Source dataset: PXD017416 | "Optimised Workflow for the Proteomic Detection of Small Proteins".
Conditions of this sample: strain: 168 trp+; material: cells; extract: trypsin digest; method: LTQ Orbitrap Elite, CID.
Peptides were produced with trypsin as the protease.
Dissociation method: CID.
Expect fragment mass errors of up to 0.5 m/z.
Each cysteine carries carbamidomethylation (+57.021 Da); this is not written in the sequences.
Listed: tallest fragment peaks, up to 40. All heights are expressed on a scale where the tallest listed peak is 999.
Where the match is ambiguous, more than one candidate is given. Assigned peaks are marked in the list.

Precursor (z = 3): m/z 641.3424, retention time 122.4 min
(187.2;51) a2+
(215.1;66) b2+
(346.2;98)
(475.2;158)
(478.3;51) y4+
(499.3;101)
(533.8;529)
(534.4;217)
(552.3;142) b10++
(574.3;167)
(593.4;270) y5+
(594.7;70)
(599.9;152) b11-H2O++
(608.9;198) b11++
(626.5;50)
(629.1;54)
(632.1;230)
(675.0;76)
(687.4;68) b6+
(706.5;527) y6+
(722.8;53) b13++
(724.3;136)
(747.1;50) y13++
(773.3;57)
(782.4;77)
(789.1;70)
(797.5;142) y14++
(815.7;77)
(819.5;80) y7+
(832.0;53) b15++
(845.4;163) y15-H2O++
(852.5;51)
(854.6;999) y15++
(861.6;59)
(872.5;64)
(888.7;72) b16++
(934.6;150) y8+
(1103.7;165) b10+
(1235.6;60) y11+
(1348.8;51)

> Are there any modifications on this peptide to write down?
No, nothing to report.

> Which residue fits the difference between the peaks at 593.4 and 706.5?
That is a gap of 113.1, so it matches leucine or isoleucine (L/I) (residue mass 113.1).

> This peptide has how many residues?
Number of residues: 17.

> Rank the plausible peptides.
1) TINTEKETADILDAFIK: secure